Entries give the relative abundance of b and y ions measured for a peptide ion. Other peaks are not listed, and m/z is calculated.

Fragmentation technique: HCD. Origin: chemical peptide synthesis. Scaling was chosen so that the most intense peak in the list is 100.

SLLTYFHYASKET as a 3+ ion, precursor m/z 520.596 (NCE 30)
201.123   100 (b2)
680.333   94 (y11^2)
623.791   84 (y10^2)
573.267   38 (y9^2)
698.336   30 (y6)
835.394   24 (y7)
491.735   21 (y8^2)
418.201   20 (y7^2)
535.272   14 (y5)
982.463   13 (y8)
464.235   12 (y4)
377.203   11 (y3)
120.066   11 (y1)
314.207   9 (b3)
249.108   9 (y2)
1145.526   8 (y9)
415.255   3 (b4)
1246.574   2 (y10)
349.671   2 (y6^2)
736.875   1 (y12^2)

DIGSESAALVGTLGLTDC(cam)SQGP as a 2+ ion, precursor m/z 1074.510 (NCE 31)
731.321   100 (b8)
844.405   75 (b9)
173.092   62 (y2)
943.473   44 (b10)
934.393   42 (y9)
660.284   41 (b7)
116.071   33 (y1)
1205.547   28 (y12)
1047.478   27 (y10)
764.288   26 (y7)
301.151   25 (y3)
229.118   20 (b2)
589.246   18 (b6)

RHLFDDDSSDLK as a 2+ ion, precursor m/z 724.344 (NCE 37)
1188.492   100 (b10)
147.113   57 (y1)
260.197   52 (y2)
899.401   40 (b7)
669.347   28 (b5)
784.374   26 (b6)
450.204   22 (b7^2)
407.251   15 (b3)
554.320   13 (b4)
493.720   11 (b8^2)

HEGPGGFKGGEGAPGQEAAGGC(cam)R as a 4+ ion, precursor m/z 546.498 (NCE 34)
591.267   100 (y6)
591.270   100 (b13^2)
520.230   56 (y5)
449.193   51 (y4)
720.309   21 (y7)
732.337   17 (b16^2)
267.109   15 (b2)
682.294   15 (b7)
668.307   14 (b15^2)
392.171   7 (y3)
175.119   6 (y1)
501.725   6 (y10^2)
531.574   6 (b17^3)
555.752   5 (b12^2)
810.389   5 (b8)
1181.533   5 (b13)
796.858   5 (b17^2)
527.241   4 (b11^2)
905.389   4 (y9)
324.130   4 (b3)
260.618   4 (y5^2)
848.368   3 (y8)
501.232   3 (y16^3)
639.797   3 (b14^2)
478.204   3 (b5)
569.262   2 (y18^3)
588.269   2 (y19^3)

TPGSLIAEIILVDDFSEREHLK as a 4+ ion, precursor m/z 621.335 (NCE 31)
744.378   100 (y12^2)
687.836   72 (y11^2)
800.920   47 (y13^2)
769.409   36 (b8)
638.302   34 (y10^2)
882.493   31 (b9)
857.462   11 (y14^2)
640.366   10 (b7)
580.788   10 (y9^2)
569.329   9 (b6)
523.275   7 (y8^2)
147.113   6 (y1)
995.577   6 (b10)
260.197   5 (y2)
456.245   5 (b5)
921.983   3 (y15^2)
898.474   3 (y7)
526.298   2 (y4)
1045.542   2 (y8)
682.399   2 (y5)
1275.596   2 (y10)
397.256   2 (y3)
811.442   2 (y6)

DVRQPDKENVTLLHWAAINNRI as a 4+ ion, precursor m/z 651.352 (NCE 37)
771.447   100 (y7)
700.410   69 (y6)
957.526   59 (y8)
711.342   39 (b6)
499.262   32 (b4)
823.436   29 (b14^2)
516.289   27 (y4)
629.373   25 (y5)
484.743   20 (b8^2)
371.204   18 (b3)
547.796   17 (y9^2)
1094.585   14 (y9)
754.907   14 (b13^2)
541.765   13 (b9^2)
698.365   13 (b12^2)
596.315   11 (b5)
839.437   9 (b7)
591.299   9 (b10^2)
132.102   7 (y1)
817.960   6 (y14^2)
641.823   6 (b11^2)
549.293   6 (b14^3)
604.338   5 (y10^2)
634.999   5 (b16^3)
402.246   5 (y3)
611.320   5 (b15^3)
696.373   5 (b18^3)
968.480   5 (b8)
882.481   4 (y15^2)
1207.669   4 (y10)
215.103   4 (b2)
824.435   4 (b21^3)
660.880   4 (y11^2)
1082.522   3 (b9)
987.513   3 (b17^2)

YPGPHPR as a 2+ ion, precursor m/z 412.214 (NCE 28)
330.682   100 (y6^2)
563.305   33 (y5)
282.156   20 (y5^2)
660.358   13 (y6)
253.645   10 (y4^2)
506.283   8 (y4)
272.172   7 (y2)
261.123   5 (b2)
409.231   2 (y3)
175.119   2 (y1)
318.145   2 (b3)
552.257   1 (b5)

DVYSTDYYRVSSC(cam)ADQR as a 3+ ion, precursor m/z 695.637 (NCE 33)
935.905   100 (y15^2)
854.373   100 (y14^2)
702.820   51 (y11^2)
303.178   47 (y2)
810.857   45 (y13^2)
760.333   29 (y12^2)
215.103   24 (b2)
621.288   13 (y10^2)
175.119   13 (y1)
922.405   8 (y8)
823.336   7 (y7)
736.304   3 (y6)
378.166   3 (b3)
649.272   3 (y5)
539.757   2 (y9^2)

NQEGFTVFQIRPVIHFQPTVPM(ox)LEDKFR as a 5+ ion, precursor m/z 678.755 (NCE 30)
526.266   100 (y8^2)
243.109   94 (b2)
674.850   61 (y11^2)
872.137   29 (y21^3)
372.151   29 (b3)
1051.524   26 (y8)
807.436   22 (y6)
694.352   22 (y5)
565.309   18 (y4)
938.842   14 (y23^3)
780.415   10 (b20^3)
780.428   10 (y19^3)
812.414   9 (y13^2)
815.441   8 (b14^2)
175.119   8 (y1)
658.349   8 (y16^3)
738.879   8 (y12^2)
1348.693   7 (y11)
1348.704   7 (b23^2)
225.645   6 (y3^2)
587.631   6 (y14^3)
823.114   6 (y20^3)
954.471   5 (y7)
322.187   5 (y2)
742.733   5 (y18^3)
404.222   4 (y6^2)
575.800   4 (y9^2)
1035.546   4 (y17^2)
283.158   4 (y4^2)
347.680   4 (y5^2)
429.173   4 (b4)
625.326   3 (y15^3)
626.324   3 (y10^2)
690.700   2 (y17^3)
477.739   2 (y7^2)

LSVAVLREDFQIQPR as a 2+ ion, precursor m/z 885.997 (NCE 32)
788.441   100 (y6)
983.552   96 (b9)
272.172   33 (y2)
1499.822   31 (b13)
1032.511   27 (y8)
371.229   22 (b4)
1258.679   21 (b11)
1371.763   18 (b12)
175.119   16 (y1)
903.468   14 (y7)
400.230   14 (y3)
1471.802   13 (y12)
739.482   11 (b7)
736.404   11 (y12^2)
1130.620   10 (b10)
470.297   9 (b5)
201.123   9 (b2)
513.314   8 (y4)
629.843   7 (b11^2)
594.810   6 (y9^2)
300.192   5 (b3)
700.886   5 (y11^2)

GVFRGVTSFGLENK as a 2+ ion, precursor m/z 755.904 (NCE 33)
261.156   100 (y2)
1250.653   70 (b12)
1008.526   70 (b10)
1121.610   46 (b11)
147.113   37 (y1)
390.198   27 (y3)
951.505   25 (b9)
560.304   18 (y5)
804.436   18 (b8)
1364.696   18 (b13)
460.267   15 (b4)
717.404   15 (b7)
616.357   14 (b6)
504.767   9 (b10^2)
1051.542   9 (y10)
895.452   8 (y8)
794.404   8 (y7)
707.372   8 (y6)
503.282   7 (y4)
561.309   5 (b11^2)
677.859   5 (y12^2)
157.097   5 (b2)
517.288   3 (b5)
304.166   2 (b3)
1207.643   2 (y11)
682.852   2 (b13^2)
604.325   2 (y11^2)
625.830   2 (b12^2)
1354.711   2 (y12)
994.520   1 (y9)
402.722   1 (b8^2)

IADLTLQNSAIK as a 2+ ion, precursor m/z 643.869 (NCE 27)
874.499   100 (y8)
300.155   92 (b3)
773.452   66 (y7)
1102.610   66 (y10)
660.367   47 (y6)
185.128   40 (b2)
1173.647   26 (y11)
987.583   25 (y9)
532.309   22 (y5)
147.113   19 (y1)
514.287   13 (b5)
413.239   12 (b4)
418.266   8 (y4)
260.197   7 (y2)
627.371   5 (b6)
331.234   4 (y3)
437.753   4 (y8^2)
1027.542   4 (b10)
494.295   3 (y9^2)
755.430   3 (b7)
551.809   3 (y10^2)
587.327   2 (y11^2)
956.505   2 (b9)
1140.626   1 (b11)
387.229   1 (y7^2)
869.473   1 (b8)

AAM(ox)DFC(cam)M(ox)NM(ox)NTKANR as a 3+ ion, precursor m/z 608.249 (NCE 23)
767.316   100 (y12^2)
636.268   64 (y10^2)
840.833   46 (y13^2)
709.802   40 (y11^2)
556.253   15 (y9^2)
143.081   14 (b2)
290.117   13 (b3)
405.144   13 (b4)
552.212   11 (b5)
482.735   6 (y8^2)
425.714   3 (y7^2)
352.196   3 (y6^2)
360.199   2 (y3)
712.243   2 (b6)
876.352   2 (y14^2)
488.294   1 (y4)
703.385   1 (y6)
244.651   1 (y4^2)
859.278   1 (b7)
295.174   1 (y5^2)
175.119   1 (y1)

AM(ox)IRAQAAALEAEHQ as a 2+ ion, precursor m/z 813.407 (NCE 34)
284.135   100 (y2)
1342.678   42 (b13)
900.472   22 (b9)
147.076   20 (y1)
450.740   19 (b9^2)
484.215   15 (y4)
1142.599   14 (b11)
413.178   13 (y3)
1013.556   11 (b10)
740.372   11 (b14^2)
415.221   9 (b8^2)
1213.636   9 (b12)
571.803   9 (b11^2)
829.435   8 (b8)
507.282   7 (b10^2)
613.258   6 (y5)
726.342   6 (y6)
219.080   5 (b2)
797.379   5 (y7)
758.398   4 (b7)
939.453   4 (y9)
1138.549   3 (y11)
704.371   3 (y13^2)
868.416   3 (y8)
379.703   3 (b7^2)
687.361   3 (b6)
607.322   2 (b12^2)
488.265   2 (b4)
1067.512   1 (y10)
559.302   1 (b5)
1479.737   1 (b14)
647.829   1 (y12^2)
332.164   1 (b3)